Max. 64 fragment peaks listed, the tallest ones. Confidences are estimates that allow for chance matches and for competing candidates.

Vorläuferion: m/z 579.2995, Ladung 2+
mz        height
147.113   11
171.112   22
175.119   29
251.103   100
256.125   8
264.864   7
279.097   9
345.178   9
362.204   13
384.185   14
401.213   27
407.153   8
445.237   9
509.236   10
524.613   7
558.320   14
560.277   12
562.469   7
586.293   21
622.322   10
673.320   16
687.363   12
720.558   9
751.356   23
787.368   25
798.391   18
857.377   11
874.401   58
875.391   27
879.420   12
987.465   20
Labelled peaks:
175.12,y1+ +R
401.21,y3+ +PE
586.29,y5+ +GQ
673.32,y6+ +S
787.37,y7+ +N
874.40,y8+ +S
171.11,b2+ +GL
384.19,y3-NH3+
857.38,y8-NH3+
Best match: GLLSNSGQPER
Confidence: near certain
Modified residues: none | Molecular formula: C47H80N16O18 | Bonds covered: 7 of 10 | Taxon: Homo sapiens | Precursor neutral mass: 1156.584 Da | Termini: one end was not made by the enzyme

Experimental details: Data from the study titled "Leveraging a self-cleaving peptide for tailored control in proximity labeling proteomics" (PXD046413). Sample organism: Homo sapiens. Sample conditions: material: cells; extract: streptavidin pull-down of biotinylated proteins. Digested with trypsin. The instrument used was Q Exactive HF. Processing: isotope clusters collapsed and converted to charge 1; other peaks left as measured.